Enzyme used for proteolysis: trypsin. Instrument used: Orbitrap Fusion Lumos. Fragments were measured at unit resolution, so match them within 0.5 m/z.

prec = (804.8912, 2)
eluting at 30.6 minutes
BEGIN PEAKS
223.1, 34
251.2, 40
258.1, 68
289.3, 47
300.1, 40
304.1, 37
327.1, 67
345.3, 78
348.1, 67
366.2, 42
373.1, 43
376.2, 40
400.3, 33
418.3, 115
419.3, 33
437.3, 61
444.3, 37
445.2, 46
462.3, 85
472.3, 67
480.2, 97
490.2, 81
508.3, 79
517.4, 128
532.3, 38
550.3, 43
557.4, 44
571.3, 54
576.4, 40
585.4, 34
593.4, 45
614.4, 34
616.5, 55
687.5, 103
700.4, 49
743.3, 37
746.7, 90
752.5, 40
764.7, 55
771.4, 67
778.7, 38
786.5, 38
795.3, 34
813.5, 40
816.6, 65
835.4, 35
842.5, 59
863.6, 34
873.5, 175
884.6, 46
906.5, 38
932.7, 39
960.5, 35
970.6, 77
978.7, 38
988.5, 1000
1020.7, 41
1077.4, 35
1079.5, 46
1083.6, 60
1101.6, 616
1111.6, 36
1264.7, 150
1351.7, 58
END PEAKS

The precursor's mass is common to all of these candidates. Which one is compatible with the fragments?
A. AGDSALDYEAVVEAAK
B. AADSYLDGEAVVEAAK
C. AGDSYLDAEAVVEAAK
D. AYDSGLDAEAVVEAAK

B

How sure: 99%
Fragment ions:
b3: 258.1
y3: 289.3
b4-H2O: 327.1
b4: 345.3
y4: 418.3
y4 iso1: 419.3
y9^2+: 437.3
a5: 480.2
b5-H2O: 490.2
b5: 508.3
y5: 517.4
a6: 593.4
y6: 616.5
y7: 687.5
y8: 816.6
y9: 873.5
y10-H2O: 970.6
y10: 988.5
y11-H2O: 1083.6
y11: 1101.6
y12: 1264.7
y13: 1351.7